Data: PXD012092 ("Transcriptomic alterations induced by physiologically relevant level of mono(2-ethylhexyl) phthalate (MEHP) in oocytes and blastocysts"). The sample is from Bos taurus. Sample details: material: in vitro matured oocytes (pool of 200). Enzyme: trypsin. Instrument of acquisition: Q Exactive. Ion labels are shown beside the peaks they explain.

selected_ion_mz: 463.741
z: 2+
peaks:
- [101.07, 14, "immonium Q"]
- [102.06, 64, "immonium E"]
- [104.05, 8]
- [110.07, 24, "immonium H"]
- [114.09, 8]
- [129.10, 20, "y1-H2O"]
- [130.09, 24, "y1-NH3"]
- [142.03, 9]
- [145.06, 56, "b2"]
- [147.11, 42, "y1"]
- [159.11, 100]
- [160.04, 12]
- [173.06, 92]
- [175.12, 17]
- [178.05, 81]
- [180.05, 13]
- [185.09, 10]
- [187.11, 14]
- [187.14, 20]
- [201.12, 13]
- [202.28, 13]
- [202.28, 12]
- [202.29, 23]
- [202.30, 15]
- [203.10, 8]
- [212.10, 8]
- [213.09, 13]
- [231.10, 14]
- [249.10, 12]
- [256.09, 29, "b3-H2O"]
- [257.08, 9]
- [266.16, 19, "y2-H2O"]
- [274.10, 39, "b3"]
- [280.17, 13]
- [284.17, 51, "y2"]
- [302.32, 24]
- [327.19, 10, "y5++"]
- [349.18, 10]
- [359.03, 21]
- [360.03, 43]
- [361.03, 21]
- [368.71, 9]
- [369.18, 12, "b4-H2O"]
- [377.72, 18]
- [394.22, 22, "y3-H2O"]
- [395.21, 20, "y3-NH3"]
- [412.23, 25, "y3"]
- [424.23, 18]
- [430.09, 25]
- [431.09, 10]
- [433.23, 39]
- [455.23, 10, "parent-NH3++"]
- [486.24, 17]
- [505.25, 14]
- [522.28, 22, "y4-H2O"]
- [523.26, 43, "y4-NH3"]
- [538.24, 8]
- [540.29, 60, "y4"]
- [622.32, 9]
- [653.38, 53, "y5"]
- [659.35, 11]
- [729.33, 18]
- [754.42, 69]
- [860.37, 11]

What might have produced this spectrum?
GSEIQQHK
Confidence: 99%

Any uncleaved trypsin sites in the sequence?
It has none.

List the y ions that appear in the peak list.
y1, y2, y3, y4 and y5.